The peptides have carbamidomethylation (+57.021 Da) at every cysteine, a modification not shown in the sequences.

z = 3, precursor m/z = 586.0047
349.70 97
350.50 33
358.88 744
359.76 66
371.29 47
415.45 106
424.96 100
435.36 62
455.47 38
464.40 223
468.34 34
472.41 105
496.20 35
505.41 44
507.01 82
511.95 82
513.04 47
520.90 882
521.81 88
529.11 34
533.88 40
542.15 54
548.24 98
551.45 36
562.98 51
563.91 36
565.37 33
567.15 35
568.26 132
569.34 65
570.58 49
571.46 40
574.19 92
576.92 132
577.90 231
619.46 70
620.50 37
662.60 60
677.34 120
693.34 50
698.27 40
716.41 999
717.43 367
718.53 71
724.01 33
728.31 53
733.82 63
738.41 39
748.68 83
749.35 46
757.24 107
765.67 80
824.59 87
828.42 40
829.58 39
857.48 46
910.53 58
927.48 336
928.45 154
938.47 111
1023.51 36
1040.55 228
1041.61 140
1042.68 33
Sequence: LLNTGTVEVIPFTVPR (0.99)
Calculated mass: 1754.9931 Da
Explained intensity: 58%
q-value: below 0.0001
Observed mass: 1754.992 Da
Order taken from the database: L1-E8, V14-R16
Peak annotations: 716.41 is y6 | 520.90 is b10^2+ | 358.88 is y6^2+ | 717.43 is y6 isotope | 927.48 is b9 | 1040.55 is b10 | 464.40 is b9^2+ | 1041.61 is b10 isotope | 415.45 is y7^2+ | 472.41 is y4 | 511.95 is b10-H2O^2+ | 619.46 is y5 | 693.34 is b13^2+ | 371.29 is y3 | 828.42 is b8 | 620.50 is y5 isotope

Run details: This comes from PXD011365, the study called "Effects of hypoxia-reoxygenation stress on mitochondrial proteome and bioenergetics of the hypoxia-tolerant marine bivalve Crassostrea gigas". The biological source of the sample is Magallana gigas. Experimental condition: material: gill mitochondria; extract: phosphoprotein-enriched mitochondrial proteins. Protease used: trypsin. Fragments were measured at unit resolution, so match them within 0.5 m/z.